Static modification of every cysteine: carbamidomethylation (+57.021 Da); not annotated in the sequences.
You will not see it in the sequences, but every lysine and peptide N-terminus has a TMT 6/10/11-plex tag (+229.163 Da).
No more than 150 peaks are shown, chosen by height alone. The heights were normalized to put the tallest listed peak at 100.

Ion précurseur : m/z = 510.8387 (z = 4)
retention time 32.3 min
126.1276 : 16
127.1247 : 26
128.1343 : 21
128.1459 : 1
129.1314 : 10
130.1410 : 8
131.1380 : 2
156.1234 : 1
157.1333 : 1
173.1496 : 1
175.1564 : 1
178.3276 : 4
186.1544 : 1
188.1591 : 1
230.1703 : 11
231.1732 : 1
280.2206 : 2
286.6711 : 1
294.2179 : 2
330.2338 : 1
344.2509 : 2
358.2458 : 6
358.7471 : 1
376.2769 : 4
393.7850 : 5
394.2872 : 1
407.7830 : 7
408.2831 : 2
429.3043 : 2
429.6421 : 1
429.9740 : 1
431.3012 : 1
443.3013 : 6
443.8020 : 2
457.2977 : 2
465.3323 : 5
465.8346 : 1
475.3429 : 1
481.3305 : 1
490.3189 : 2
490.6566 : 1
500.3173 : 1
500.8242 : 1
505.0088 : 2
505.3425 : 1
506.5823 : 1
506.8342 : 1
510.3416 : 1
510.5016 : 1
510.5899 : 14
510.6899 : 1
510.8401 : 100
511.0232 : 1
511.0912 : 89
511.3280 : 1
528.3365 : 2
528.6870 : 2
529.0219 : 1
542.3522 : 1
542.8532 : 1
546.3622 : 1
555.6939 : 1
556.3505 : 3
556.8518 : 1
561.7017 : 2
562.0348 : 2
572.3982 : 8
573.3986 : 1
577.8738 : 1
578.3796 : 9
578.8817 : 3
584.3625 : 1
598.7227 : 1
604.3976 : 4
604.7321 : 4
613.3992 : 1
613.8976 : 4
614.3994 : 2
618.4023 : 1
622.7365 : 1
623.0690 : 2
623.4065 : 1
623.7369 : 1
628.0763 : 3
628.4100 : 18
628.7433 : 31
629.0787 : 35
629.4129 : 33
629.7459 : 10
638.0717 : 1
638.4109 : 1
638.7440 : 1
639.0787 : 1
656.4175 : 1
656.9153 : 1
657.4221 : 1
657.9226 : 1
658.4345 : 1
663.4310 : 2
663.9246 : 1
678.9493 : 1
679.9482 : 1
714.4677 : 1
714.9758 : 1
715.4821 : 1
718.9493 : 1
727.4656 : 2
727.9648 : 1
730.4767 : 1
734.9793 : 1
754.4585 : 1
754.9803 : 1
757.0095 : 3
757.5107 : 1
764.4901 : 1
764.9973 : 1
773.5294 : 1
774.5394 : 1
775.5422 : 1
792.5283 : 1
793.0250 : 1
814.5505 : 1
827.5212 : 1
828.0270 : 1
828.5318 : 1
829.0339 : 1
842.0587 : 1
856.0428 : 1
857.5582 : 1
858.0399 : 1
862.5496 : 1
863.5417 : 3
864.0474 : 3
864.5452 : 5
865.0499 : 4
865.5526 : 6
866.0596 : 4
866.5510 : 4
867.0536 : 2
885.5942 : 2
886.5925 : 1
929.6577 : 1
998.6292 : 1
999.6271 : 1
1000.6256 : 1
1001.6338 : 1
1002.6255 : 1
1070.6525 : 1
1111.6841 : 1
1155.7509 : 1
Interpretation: KQVAPEKPVK - 0.99
PTMs: only the fixed ones
Calculated monoisotopic mass: 2039.3278 Da
Error: -1.0 ppm
Explained intensity: 57%
Bonds covered: 8 of 9
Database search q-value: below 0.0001
Protein's organism: Homo sapiens
Precursor neutral mass: 2039.326 Da
Residues the ladder does not order: P5-E6
Assigned peaks: 376.2769 y1, 475.3429 y2, 572.3982 y3, 929.6577 y4, 465.3323 y4++, 1155.7509 y6, 578.3796 y6++, 613.8976 y7++, 663.4310 y8++, 727.4656 y9++, 294.2179 b1++, 715.4821 b2, 358.2458 b2++, 814.5505 b3, 407.7830 b3++, 885.5942 b4, 443.3013 b4++, 1111.6841 b6, 556.3505 b6++, 734.9793 b7++, 490.3189 b7+++, 555.6939 b9+++, 718.9493 y9-NH3++, 506.5823 precursor-NH3++++, 510.8401 precursor++++, 584.3625 internal PEK, 230.1703 intact tag, 126.1276 tag reporter, 127.1247 tag reporter, 128.1343 tag reporter, 129.1314 tag reporter, 130.1410 tag reporter, 131.1380 tag reporter, 231.1732 intact tag isotope, 358.7471 b2++ isotope, 408.2831 b3++ isotope, 443.8020 b4++ isotope, 465.8346 y4++ isotope, 490.6566 b7+++ isotope, 506.8342 precursor-NH3++++ isotope, 511.0912 precursor++++ isotope, 556.8518 b6++ isotope, 573.3986 y3 isotope, 578.8817 y6++ isotope, 614.3994 y7++ isotope, 727.9648 y9++ isotope, 886.5925 b4 isotope

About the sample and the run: Sampled organism(s): Homo sapiens. Conditions of this sample: material: cultured cells. The proteins had been digested by trypsin. Note that the data were acquired on Orbitrap Fusion Lumos with HCD fragmentation.